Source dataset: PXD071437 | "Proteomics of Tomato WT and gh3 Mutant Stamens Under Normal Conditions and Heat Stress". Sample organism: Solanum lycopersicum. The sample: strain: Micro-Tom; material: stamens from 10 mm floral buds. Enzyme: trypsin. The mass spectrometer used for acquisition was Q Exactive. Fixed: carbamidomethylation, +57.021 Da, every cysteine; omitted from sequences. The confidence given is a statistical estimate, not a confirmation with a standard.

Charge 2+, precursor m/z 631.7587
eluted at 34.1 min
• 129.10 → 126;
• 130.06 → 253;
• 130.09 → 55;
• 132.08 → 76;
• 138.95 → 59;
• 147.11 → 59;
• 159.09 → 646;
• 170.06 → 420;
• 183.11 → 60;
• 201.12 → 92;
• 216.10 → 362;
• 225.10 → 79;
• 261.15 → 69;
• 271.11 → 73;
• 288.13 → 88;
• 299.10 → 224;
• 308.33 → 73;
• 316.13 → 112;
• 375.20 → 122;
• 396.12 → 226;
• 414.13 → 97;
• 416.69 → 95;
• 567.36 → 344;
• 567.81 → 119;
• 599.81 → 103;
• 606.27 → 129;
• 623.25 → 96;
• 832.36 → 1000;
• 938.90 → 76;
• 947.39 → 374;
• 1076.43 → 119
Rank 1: WEDPECANGGK, probability 0.99
Mods: only the fixed ones
Formula: C52H75N15O20S
Theoretical neutral mass: 1261.5034 Da
Precursor mass error: -0.4 ppm
Bond coverage: 7 of 10
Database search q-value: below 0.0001
Order not shown by the fragments: P4-E5, C6-A7
Peak assignments:
  147.11 y1
  261.15 y3
  375.20 y4
  606.27 y6
  832.36 y8
  416.69 y8²⁺
  947.39 y9
  1076.43 y10
  316.13 b2
  129.10 y1-H2O
  130.09 y1-NH3
  288.13 a2
  623.25 precursor-NH3²⁺
  159.09 immonium W